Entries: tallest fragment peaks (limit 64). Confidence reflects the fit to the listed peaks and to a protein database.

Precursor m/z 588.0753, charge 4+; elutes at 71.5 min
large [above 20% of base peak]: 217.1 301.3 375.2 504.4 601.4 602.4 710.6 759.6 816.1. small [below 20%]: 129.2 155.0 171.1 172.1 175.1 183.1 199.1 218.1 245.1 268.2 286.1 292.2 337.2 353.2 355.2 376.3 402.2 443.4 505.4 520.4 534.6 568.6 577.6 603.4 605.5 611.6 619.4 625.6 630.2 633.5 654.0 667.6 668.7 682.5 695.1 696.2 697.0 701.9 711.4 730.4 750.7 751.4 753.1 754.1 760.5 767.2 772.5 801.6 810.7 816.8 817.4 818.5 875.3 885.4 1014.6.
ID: LGDLSRKDPIGLPGLSEPETVR [confident]
Precursor mass error: +0.9 ppm
Share of listed intensity explained: 48%
Cleavages seen: 11 of 21
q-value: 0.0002
Peaks accounted for: 175.1 [y1], 375.2 [y3], 504.4 [y4], 601.4 [y5], 301.3 [y5++], 730.4 [y6], 817.4 [y7], 171.1 [b2], 286.1 [b3], 885.4 [b8], 443.4 [b8++], 633.5 [b12++], 710.6 [b14++], 767.2 [b15++], 810.7 [b16++], 875.3 [b17++], 268.2 [b3-H2O], 801.6 [b16-H2O++], 376.3 [y3 iso1], 505.4 [y4 iso1], 602.4 [y5 iso1], 818.5 [y7 iso1]

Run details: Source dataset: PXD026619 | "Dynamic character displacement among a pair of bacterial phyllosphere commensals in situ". Organisms in this study: Rhizobium sp. Leaf68 and Sphingomonas sp. Leaf257. Two leaf commensal bacteria, Sphingomonas Leaf257 and Rhizobium Leaf68, were recovered from Arabidopsis phyllosphere after mono- or co-colonization and their proteomes compared. Growth on agar served as a reference to in planta conditions. The aim was to test whether co-occurrence shifts proteome allocation. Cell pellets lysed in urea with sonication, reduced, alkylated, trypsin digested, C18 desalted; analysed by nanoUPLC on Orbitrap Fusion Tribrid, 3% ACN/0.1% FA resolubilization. Digest: trypsin. Recorded with HCD fragmentation (instrument: Orbitrap Fusion). Fragment masses are of low resolution, good to about 0.5 m/z.